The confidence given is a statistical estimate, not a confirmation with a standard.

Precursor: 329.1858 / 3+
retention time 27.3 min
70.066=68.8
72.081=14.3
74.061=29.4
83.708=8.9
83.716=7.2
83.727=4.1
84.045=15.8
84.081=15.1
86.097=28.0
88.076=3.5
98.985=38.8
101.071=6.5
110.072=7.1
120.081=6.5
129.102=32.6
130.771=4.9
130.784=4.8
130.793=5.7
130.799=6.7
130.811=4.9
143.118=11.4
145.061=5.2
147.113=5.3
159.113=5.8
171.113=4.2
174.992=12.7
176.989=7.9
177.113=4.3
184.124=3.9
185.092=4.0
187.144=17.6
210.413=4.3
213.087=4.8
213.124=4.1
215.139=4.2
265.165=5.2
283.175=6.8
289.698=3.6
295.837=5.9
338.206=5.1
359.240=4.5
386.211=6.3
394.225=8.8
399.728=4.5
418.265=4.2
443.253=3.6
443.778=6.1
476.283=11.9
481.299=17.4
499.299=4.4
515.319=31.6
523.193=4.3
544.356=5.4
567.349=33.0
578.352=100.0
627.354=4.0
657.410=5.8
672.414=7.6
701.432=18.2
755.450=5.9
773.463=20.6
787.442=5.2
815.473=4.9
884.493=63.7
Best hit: TPDQGKARL [0.99]
Formula: C41H72N14O14; Error: +0.3 ppm; Backbone bonds with an ion: 5 of 8; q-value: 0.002; Observed mass: 984.536 Da; Stretches of unproven order: G5-K6, A7-L9
Ion assignments: 359.24 is y3; 544.36 is y5; 672.41 is y6; 787.44 is y7; 394.23 is y7(2+); 884.49 is y8; 74.06 is a1; 171.11 is a2; 70.07 is immonium P; 84.05 is immonium Q-NH3; 84.08 is immonium K-NH3; 86.10 is immonium L/I; 101.07 is immonium Q

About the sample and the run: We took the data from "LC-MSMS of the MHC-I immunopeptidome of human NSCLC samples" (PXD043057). Sample: Homo sapiens. The peptides were measured without protease digestion. Mass spectrometer used: orbitrap.